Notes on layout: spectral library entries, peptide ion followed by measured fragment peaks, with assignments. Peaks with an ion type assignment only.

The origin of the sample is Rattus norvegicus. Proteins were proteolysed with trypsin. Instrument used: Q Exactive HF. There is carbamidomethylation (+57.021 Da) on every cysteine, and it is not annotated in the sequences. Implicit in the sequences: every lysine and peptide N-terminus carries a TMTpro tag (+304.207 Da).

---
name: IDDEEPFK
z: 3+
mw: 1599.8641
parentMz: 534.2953
mzs: [120.0808,217.1335,231.0612,245.0769,245.1286,299.6978,305.2146,390.3039,418.2986,451.3200,598.3885,648.3527,695.4413,749.4003,777.3952,806.4730,878.4422,888.4291,906.4381]
intensities: [174,286,28,38,51,28,191,81,287,991,999,812,956,210,803,30,200,34,445]
assignment: ["imm. F","internal-PF-CO","internal-DD","internal-DE","internal-PF","y2 2+","tag ion","a1","b1","y1","y2","b3","y3","a4","b4","y4-H2O","a5","b5-H2O","b5"]
Confidence in the match: 99%

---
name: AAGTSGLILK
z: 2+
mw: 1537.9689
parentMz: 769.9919
mzs: [305.2142,348.2564,376.2513,447.2884,451.3196,504.3090,564.4037,605.3580,677.4879,692.3900,749.4111,790.5710,834.5001,862.4948,934.6254,935.6297,975.5790,1088.6639,1092.6952]
intensities: [288,187,571,330,872,155,650,211,382,183,411,102,239,999,104,122,364,483,235]
assignment: ["tag ion","a1","b1","b2","y1","b3","y2","b4","y3","b5","b6","y4","a7","b7","y6","y6 isotope","b8","b9","y8"]
Confidence in the match: 99%

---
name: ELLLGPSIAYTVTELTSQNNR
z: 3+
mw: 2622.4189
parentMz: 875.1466
mzs: [136.0756,531.2627,547.3408,618.2954,660.4254,719.3432,773.5090,830.5308,961.4692,986.6199,996.6048,1014.6156,1062.5157,1109.6898,1127.6992,1161.5854,1198.7361,1262.6340,1425.6960,1478.7183,1496.7349]
intensities: [203,77,151,283,564,379,999,894,263,82,504,323,676,396,151,261,354,319,240,85,177]
assignment: ["imm. Y","y4","b2","y5","b3","y6","b4","b5","y8","a7","b7-H2O","b7","y9","b8-H2O","b8","y10","b9","y11","y12","y13-H2O","y13"]
Confidence in the match: 99%

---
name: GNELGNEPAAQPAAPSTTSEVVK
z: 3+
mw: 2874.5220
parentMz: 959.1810
mzs: [141.1022,169.0970,240.1341,368.1927,451.3198,476.2790,550.3883,603.2621,605.3209,649.4569,718.4055,775.4269,778.4995,865.5309,889.4691,966.5793,990.5176,1001.4890,1018.5120,1067.6272,1115.5660,1154.6594,1169.5787,1186.6023,1233.7013,1240.6180,1251.7118,1257.6400,1322.7491,1357.7061,1368.6769,1385.6982,1490.8387,1600.8875,1624.8252]
intensities: [90,193,166,171,256,30,267,36,176,159,240,157,86,139,217,97,90,84,999,51,37,43,41,134,43,34,576,199,95,32,35,245,319,37,32]
assignment: ["internal-PA-CO","internal-PA","internal-PAA","internal-PAAQ","y1","b2","y2","internal-PSTTSE","b3","y3","b4","b5","y4","y5","b6","y6","a7","b7-NH3","b7","y7","b8","y8","b9-NH3","b9","y9-H2O","b10-NH3","y9","b10","y10","a11","b11-NH3","b11","y12","y13-H2O","b14"]
Confidence in the match: 99%

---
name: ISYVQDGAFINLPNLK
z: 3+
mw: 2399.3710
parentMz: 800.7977
mzs: [120.0807,136.0756,200.1392,212.1029,228.1342,244.0927,301.1143,305.2144,375.2027,418.2984,451.3198,505.3301,564.4039,650.3833,661.4199,668.3940,678.4470,739.4673,758.4728,767.4622,775.4994,888.5833,895.5207,985.6006,992.5368,1002.6269,1010.5476,1049.5509,1067.5692,1110.6117,1120.5994,1138.6064,1257.6820,1285.6757,1512.8036,1625.8864]
intensities: [255,30,33,77,73,85,77,41,41,101,240,56,142,52,32,298,129,26,77,516,999,79,182,31,34,86,200,41,439,65,27,489,32,166,37,94]
assignment: ["imm. F","imm. Y","internal-VQ-CO","internal-PN","internal-VQ","internal-QD","internal-QDG","tag ion","internal-FIN","b1","y1","b2","y2","b3-H2O","y3-NH3","b3","y3","a4","y4-NH3","b4","y4","y5","b5","y6-NH3","b6-H2O","y6","b6","b7-H2O","b7","a8","b8-H2O","b8","a9","b9","b11","b12"]
Confidence in the match: 99%